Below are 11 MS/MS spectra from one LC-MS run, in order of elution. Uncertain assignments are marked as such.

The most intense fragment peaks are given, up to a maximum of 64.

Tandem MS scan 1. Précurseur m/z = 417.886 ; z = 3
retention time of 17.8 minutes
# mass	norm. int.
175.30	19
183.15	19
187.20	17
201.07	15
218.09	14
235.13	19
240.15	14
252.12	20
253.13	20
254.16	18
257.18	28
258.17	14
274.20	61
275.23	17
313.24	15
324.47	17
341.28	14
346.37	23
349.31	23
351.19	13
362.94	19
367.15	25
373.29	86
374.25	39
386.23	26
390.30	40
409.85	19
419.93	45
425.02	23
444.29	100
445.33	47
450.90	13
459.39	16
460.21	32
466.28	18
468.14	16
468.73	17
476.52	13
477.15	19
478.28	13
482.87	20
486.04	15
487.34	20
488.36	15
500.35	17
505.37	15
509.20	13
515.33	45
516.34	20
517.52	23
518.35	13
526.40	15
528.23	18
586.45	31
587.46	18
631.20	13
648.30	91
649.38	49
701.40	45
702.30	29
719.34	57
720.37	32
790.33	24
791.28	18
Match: EAVNHDAAAVVR (very strong)
Chemical formula: C52H86N18O18
Theoretical neutral mass: 1250.6367 Da
Backbone bonds with an ion: 8 of 11
Protein's organism: Mus musculus
Residues the ladder does not order: E1-A2, V3-N4, V11-R12
Matched peaks: 444.29 y4; 373.29 y3; 274.20 y2; 515.33 y5; 701.40 y7; 419.93 y8(2+); 586.45 y6; 257.18 y2-NH3; 386.23 a4; 790.33 b8-H2O; 516.34 y5 iso1; 526.40 y10(2+); 201.07 b2

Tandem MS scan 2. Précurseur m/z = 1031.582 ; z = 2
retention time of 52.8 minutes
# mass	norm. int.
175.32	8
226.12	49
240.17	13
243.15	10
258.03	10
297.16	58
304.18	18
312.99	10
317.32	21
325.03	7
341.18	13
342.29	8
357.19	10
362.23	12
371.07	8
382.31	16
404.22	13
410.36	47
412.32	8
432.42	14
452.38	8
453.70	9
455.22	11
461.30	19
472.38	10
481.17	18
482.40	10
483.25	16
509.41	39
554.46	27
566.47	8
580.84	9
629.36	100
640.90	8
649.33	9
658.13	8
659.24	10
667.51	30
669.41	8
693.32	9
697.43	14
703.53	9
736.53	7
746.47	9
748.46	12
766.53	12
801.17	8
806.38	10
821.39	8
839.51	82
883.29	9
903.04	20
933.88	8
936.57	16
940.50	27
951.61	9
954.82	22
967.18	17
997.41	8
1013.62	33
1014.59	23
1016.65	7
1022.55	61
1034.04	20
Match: EKPQALVTSPATPLPAGSGIK (very strong)
Chemical formula: C92H156N24O29
Theoretical neutral mass: 2061.1470 Da
Backbone bonds with an ion: 12 of 20
Protein's organism: Mus musculus
Residues the ladder does not order: P3-Q4, T8-A11, P13-L14, P15-A16, G19-K21
Matched peaks: 629.36 y7; 839.51 y9; 1022.55 p-H2O(2+); 667.51 b6; 554.46 b5; 940.50 y10; 317.32 y3; 903.04 y19(2+); 461.30 y5; 967.18 y20(2+); 936.57 b9-H2O; 483.25 b4; 240.17 b2-H2O; 404.22 y4; 748.46 b7-H2O; 766.53 b7; 455.22 a4; 258.03 b2; 243.15 y2-NH3; 649.33 b6-H2O

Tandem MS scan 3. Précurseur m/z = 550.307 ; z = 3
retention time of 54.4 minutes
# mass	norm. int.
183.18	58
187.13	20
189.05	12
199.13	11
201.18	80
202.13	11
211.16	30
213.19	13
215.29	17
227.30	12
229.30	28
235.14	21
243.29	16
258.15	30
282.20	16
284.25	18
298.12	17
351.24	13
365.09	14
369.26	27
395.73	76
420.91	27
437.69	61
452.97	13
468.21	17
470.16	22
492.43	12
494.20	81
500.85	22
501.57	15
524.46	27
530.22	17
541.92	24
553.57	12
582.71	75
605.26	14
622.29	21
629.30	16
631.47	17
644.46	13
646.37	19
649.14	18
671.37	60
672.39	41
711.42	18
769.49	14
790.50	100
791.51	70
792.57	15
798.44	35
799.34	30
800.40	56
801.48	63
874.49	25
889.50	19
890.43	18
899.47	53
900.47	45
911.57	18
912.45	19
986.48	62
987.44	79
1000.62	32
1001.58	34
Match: EVSAVYPLPAQPHLK (very strong)
Chemical formula: C77H121N19O21
Theoretical neutral mass: 1647.8984 Da
Backbone bonds with an ion: 7 of 14
Protein's organism: Mus musculus
Residues the ladder does not order: E1-V2, S3-V5, P7-L8, P9-A10, H13-K15
Matched peaks: 790.50 y7; 494.20 y4; 201.18 a2; 395.73 y7(2+); 582.71 y10(2+); 1000.62 y9; 211.16 b2-H2O; 229.30 b2; 369.26 b4-H2O; 500.85 y9(2+); 622.29 y5; 468.21 b5-H2O; 298.12 b3-H2O; 199.13 y3(2+)

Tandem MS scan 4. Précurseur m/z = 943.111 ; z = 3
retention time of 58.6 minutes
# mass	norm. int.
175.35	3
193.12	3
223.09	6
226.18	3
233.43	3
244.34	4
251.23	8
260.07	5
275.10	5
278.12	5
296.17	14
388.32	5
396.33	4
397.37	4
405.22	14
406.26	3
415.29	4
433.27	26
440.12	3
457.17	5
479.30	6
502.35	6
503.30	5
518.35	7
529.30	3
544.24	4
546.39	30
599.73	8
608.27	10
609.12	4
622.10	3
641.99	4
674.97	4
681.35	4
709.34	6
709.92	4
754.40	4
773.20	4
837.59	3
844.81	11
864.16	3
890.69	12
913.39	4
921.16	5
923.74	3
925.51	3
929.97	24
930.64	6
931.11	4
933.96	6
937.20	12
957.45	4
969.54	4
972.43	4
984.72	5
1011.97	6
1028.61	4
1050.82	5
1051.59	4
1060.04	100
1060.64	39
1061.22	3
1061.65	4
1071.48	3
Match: ASHHIYPYPSSQEDEEWLRPVMR (very strong)
Chemical formula: C126H183N35O38S
Theoretical neutral mass: 2826.3184 Da
Backbone bonds with an ion: 9 of 22
Protein's organism: Mus musculus
Residues the ladder does not order: A1-S2, P7-Y8, P9-D14, E15-R19, V21-R23
Matched peaks: 1060.04 y17(2+); 546.39 b5; 433.27 b4; 929.97 y15(2+); 296.17 b3; 405.22 y3; 937.20 p-H2O(3+); 890.69 y21(3+); 844.81 y20(3+); 608.27 y9(2+); 709.34 b6; 502.35 y4; 969.54 b8; 406.26 y3 iso1

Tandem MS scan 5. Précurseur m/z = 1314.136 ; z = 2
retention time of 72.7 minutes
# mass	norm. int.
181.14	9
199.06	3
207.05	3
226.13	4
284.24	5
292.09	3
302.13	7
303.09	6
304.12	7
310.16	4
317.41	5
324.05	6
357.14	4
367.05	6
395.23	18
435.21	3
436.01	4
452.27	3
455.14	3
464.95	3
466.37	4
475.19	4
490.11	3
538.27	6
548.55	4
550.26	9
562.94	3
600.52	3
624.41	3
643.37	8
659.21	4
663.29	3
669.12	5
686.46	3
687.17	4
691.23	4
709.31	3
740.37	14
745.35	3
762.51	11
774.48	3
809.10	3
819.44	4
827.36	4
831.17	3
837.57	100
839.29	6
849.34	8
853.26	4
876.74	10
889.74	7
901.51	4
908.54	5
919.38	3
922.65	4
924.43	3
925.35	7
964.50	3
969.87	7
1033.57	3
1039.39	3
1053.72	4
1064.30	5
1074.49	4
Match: WDYPEGTPSGGSSTLPSAPPPASAGLK (strong)
Chemical formula: C117H175N29O40
Theoretical neutral mass: 2626.2551 Da
Backbone bonds with an ion: 7 of 26
Protein's organism: Mus musculus
Residues the ladder does not order: W1-D2, Y3-E5, G6-T7, P8-S17, P21-K27
Matched peaks: 837.57 y9; 740.37 y8; 643.37 y7; 849.34 b7; 302.13 b2; 908.54 y10; 819.44 y9-H2O; 691.23 b5; 663.29 a5

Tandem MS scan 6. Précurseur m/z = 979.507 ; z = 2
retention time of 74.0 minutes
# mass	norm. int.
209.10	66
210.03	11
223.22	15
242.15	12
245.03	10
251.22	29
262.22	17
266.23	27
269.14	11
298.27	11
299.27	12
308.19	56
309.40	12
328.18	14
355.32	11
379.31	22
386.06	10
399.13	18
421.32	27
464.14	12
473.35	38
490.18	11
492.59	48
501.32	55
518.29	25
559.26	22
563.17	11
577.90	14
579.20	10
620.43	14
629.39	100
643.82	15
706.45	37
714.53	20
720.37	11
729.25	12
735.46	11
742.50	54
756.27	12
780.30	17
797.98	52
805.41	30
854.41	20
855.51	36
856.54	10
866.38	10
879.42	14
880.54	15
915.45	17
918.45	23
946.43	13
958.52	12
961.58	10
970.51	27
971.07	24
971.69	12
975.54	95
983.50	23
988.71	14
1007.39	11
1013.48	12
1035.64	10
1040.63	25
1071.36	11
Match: SYLHQILQGIVFC(cam)HSR (very strong)
Chemical formula: C88H136N26O23S
Theoretical neutral mass: 1956.9992 Da
Backbone bonds with an ion: 13 of 15
Residues the ladder does not order: S1-Y2, S15-R16
Matched peaks: 629.39 b5; 975.54 y8; 501.32 b4; 742.50 b6; 797.98 y13(2+); 492.59 b8(2+); 473.35 a4; 706.45 y5; 855.51 b7; 805.41 y6; 251.22 b2; 970.51 p-H2O(2+); 1040.63 b9; 983.50 b8; 918.45 y7; 559.26 y4; 714.53 a6; 399.13 y3; 262.22 y2; 223.22 a2; 958.52 y8-NH3; 856.54 b7 iso1

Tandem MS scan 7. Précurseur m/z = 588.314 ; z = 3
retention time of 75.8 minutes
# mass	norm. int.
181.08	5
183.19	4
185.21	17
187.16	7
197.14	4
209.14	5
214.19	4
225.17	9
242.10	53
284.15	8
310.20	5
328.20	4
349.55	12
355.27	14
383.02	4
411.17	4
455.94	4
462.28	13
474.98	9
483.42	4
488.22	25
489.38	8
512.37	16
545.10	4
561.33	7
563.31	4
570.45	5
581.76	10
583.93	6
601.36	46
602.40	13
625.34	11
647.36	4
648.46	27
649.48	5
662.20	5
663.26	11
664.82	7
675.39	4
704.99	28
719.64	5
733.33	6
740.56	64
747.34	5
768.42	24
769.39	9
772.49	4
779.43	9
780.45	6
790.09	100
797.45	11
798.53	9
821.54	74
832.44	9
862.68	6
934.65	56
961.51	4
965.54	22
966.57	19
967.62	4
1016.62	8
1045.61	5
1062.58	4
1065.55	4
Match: AILVDWVLEVGEEYK (weak); or AILVDWLVEVGEEYK (very weak)
Matched peaks, taking the likeliest candidate: 790.09 y13(2+); 185.21 b2; 512.37 b5; 663.26 b12(2+); 625.34 y5; 797.45 b7; 474.98 y8-H2O(2+); 733.33 y12(2+); 310.20 y2; 455.94 b8(2+); 1065.55 y9

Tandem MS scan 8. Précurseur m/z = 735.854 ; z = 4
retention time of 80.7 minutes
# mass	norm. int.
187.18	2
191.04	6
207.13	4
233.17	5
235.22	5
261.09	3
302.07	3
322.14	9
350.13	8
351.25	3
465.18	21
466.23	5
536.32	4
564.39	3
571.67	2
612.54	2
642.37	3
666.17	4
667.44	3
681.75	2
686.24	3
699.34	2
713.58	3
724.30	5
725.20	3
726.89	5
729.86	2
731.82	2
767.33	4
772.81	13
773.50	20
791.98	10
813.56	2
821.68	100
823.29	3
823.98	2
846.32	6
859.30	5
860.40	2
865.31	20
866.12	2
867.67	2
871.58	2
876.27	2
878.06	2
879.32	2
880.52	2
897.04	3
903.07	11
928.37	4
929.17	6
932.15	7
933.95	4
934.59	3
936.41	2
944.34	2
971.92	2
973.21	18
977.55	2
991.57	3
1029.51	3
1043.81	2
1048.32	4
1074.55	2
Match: FSLGYYDLDLRPC(cam)HETTVDIFHNK (very strong)
Chemical formula: C133H194N34O40S
Theoretical neutral mass: 2939.3912 Da
Backbone bonds with an ion: 6 of 23
Protein's organism: Mus musculus
Residues the ladder does not order: F1-S2, G4-L8, D9-T16, T17-V18, D19-H22, N23-K24
Matched peaks: 773.50 y6; 865.31 y21(3+); 973.21 y8; 903.07 y22(3+); 791.98 y19(3+) or b13-H2O(2+); 235.22 b2; 207.13 a2; 991.57 y16(2+); 261.09 y2

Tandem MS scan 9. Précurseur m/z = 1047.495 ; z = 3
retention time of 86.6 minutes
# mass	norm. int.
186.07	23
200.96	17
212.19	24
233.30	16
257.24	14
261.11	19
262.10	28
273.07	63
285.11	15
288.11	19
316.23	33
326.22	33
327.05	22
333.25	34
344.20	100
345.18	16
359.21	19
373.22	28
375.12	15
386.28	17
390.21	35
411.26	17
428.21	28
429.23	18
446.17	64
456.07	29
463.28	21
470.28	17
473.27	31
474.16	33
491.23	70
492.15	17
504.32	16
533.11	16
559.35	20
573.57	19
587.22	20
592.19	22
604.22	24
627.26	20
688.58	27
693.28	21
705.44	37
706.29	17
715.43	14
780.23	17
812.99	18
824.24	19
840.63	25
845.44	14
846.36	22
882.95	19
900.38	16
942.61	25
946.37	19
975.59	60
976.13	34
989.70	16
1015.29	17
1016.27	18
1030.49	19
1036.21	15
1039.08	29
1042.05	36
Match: SANAFLTPNC(cam)DWNQLRPEVFSTTTQDK (very strong)
Chemical formula: C136H206N38O46S
Theoretical neutral mass: 3139.4669 Da
Backbone bonds with an ion: 10 of 26
Protein's organism: Mus musculus
Residues the ladder does not order: S1-N3, F5-L6, P8-D11, N13-S21, D26-K27
Matched peaks: 344.20 b4; 491.23 y4 or b5; 273.07 b3; 975.59 y16(2+); 705.44 b7; 390.21 y3; 473.27 y4-H2O or b5-H2O; 262.10 y2; 604.22 b6; 592.19 y5; 693.28 y6; 882.95 y15(2+); 706.29 b7 iso1

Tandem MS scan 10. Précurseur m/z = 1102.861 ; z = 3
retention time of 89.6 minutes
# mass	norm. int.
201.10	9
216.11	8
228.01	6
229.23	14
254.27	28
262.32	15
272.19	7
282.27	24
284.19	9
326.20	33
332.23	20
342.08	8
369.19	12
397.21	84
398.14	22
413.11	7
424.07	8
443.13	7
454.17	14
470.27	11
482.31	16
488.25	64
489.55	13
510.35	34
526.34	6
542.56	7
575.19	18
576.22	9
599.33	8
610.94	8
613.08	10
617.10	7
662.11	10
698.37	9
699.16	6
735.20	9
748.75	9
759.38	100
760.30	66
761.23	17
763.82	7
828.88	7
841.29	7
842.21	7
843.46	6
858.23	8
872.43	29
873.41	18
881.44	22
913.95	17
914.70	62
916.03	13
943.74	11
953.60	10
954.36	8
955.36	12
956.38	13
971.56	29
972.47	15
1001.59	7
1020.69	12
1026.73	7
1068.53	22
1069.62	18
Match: DLPAIPGVTSPTSDEPPMQASQSQLPSSPEDK (strong)
Chemical formula: C140H224N36O54S
Theoretical neutral mass: 3305.5609 Da
Backbone bonds with an ion: 9 of 31
Protein's organism: Mus musculus
Residues the ladder does not order: D1-L2, P6-E15, P16-Q24, P26-S27, P29-K32
Matched peaks: 759.38 y7; 397.21 b4; 488.25 y4; 510.35 b5; 326.20 b3; 872.43 y8; 398.14 b4 iso1; 575.19 y5; 873.41 y8 iso1; 913.95 y17(2+); 482.31 a5; 229.23 b2; 369.19 a4; 470.27 y4-H2O; 576.22 y5 iso1; 201.10 a2; 828.88 b17-H2O(2+)

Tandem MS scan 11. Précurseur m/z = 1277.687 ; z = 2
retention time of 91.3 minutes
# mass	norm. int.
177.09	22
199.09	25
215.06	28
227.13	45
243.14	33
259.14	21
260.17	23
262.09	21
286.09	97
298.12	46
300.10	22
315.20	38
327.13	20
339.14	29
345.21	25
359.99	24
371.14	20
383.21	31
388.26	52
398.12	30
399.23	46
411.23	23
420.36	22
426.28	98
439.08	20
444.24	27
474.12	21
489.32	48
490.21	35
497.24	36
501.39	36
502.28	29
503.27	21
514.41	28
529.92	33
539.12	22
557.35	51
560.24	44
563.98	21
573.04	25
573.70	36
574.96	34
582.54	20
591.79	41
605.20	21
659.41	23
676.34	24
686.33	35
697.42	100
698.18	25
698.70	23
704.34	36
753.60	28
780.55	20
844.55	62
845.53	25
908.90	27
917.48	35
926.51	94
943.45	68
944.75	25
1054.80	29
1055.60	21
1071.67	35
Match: GVEITGFPEAQALGLQVFHAGTALK (strong)
Chemical formula: C117H184N30O34
Theoretical neutral mass: 2553.3591 Da
Backbone bonds with an ion: 11 of 24
Protein's organism: Mus musculus
Residues the ladder does not order: G1-E3, T5-G6, P8-L15, G21-A23, L24-K25
Matched peaks: 697.42 y7; 286.09 b3; 943.45 y9; 844.55 y8; 557.35 b6; 489.32 y5; 399.23 b4; 560.24 y6; 704.34 b7; 1071.67 y10; 686.33 b7-H2O; 845.53 y8 iso1; 676.34 a7; 260.17 y2; 371.14 a4

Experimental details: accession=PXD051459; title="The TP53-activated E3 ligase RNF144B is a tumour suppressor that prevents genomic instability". Derived from Mus musculus. The sample: material: oncogene-expressing (E1A, HRas G12V) mouse embryonic fibroblasts; genotype: Rnf144b knockdown (shRNA); medium: DMEM with 10% FBS. Peptides were generated by digestion with trypsin. Fragmentation was carried out by HCD, with Orbitrap Eclipse as the instrument. The fragment scans are low resolution (about ±0.5 m/z).